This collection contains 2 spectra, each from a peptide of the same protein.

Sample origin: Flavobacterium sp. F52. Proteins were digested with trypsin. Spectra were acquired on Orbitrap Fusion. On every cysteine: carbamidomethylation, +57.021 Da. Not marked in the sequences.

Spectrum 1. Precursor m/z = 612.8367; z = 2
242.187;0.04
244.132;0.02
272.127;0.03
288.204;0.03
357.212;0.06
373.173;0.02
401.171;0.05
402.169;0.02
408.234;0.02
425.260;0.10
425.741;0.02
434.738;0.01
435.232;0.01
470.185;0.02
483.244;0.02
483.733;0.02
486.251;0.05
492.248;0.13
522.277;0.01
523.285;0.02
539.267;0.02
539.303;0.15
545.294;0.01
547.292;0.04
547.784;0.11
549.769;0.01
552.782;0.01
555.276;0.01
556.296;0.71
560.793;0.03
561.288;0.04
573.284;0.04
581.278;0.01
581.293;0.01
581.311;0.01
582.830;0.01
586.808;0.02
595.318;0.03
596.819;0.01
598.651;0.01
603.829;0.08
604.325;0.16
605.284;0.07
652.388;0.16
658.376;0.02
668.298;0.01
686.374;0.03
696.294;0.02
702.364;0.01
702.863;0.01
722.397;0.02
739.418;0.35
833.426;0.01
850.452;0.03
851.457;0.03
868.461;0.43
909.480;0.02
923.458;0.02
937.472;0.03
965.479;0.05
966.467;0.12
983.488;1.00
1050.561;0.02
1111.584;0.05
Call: LKDESLNHLR
Probability correct: 0.99
Identified fragments:
ion	m/z
b2	242.187
y2	288.204
b3	357.212
int(KDE)	373.173
y3-NH3	408.234
y3	425.260
y7++	434.738
y8-H2O++	483.244
y8-NH3++	483.733
b4	486.251
y8++	492.248
y4-NH3	522.277
y4	539.303
a5	545.294
y9-H2O++	547.292
y9-NH3++	547.784
b5-H2O	555.276
y9++	556.296
b5	573.284
p-H2O++	603.829
p-NH3++	604.325
y5	652.388
a6	658.376
b6	686.374
y6-NH3	722.397
y6	739.418
y7-H2O	850.452
y7-H2O iso1	851.457
y7	868.461
a8	909.480
b8	937.472
y8-H2O	965.479
y8-NH3	966.467
y8	983.488
b9	1050.561
y9	1111.584

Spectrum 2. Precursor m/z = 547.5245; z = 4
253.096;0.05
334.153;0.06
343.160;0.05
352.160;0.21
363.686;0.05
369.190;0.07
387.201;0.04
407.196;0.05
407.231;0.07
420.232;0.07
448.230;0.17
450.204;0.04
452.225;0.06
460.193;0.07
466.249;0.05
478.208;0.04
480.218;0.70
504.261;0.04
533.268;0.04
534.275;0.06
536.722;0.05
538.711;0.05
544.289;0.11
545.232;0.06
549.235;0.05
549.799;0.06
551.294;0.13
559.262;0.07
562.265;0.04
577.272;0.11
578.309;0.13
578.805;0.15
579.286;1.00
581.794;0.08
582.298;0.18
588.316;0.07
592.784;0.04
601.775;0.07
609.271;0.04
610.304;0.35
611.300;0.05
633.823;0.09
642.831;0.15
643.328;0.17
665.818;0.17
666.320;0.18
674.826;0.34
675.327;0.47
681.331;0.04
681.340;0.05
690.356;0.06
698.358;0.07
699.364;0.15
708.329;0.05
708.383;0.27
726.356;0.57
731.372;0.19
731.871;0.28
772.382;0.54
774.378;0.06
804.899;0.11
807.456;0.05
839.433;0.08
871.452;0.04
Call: HDVQVFIEGPGHVPMHM[+15.9949]IK
Probability correct: 0.99
Identified fragments:
ion	m/z
b3-H2O	334.153
int(DVQ)	343.160
b3	352.160
y3	407.231
a4	452.225
b4	480.218
y9++	533.268
y4	544.289
y10-CH4SO++	549.799
a5	551.294
b5-NH3	562.265
y11-CH4SO++	578.309
b5	579.286
y10++	581.794
y11++	610.304
y12-CH4SO++	642.831
y12-CH4SO++ iso1	643.328
y12-H2O++	665.818
y12-NH3++	666.320
y12++	674.826
y5	675.327
a6	698.358
y13-CH4SO++	699.364
y6-CH4SO	708.383
b6	726.356
y13++	731.372
y13++ iso1	731.871
y6	772.382
y14++	804.899
y7-CH4SO	807.456
b7	839.433
y7	871.452

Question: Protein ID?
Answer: Phosphomethylpyrimidine synthase (thiC, A0AAC9CY83, Flavobacterium anhuiense).

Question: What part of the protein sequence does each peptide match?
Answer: LKDESLNHLR (103-112), HDVQVFIEGPGHVPMHMIK (410-428).

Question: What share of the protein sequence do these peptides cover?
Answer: The sequence coverage is 29 of 607 residues, equal to 5%.